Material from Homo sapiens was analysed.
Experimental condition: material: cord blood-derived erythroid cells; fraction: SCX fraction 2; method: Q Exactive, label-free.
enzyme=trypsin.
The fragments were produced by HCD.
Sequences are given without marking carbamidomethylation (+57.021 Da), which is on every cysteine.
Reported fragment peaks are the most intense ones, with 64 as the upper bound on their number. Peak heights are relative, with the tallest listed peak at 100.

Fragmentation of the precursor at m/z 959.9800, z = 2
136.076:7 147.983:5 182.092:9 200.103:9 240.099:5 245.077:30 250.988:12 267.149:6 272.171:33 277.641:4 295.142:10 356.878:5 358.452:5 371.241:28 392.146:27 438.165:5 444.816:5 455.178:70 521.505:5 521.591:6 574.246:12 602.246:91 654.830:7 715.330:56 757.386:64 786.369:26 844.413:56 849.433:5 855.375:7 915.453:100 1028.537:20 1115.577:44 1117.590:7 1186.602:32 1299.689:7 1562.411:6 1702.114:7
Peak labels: 245.077 int. DE | 272.171 y2 | 371.241 y3 | 392.146 int. DEF | 455.178 b4-17 | 602.246 b5-17 | 715.330 b6-17 | 757.386 y7 | 786.369 b7-17 | 844.413 y8 | 915.453 y9 | 1028.537 y10 | 1115.577 y11 | 1186.602 y12 | 1299.689 y13
Candidate peptides: {"QVDEFLASIASPSSDVPR via the M+1 peak": "85%"}
Modifications: none | Theoretical neutral mass: 1916.9480 Da | Share of listed intensity explained: 82% | Bond coverage: 9 of 17 | Observed mass: 1917.945 Da (M+1 peak)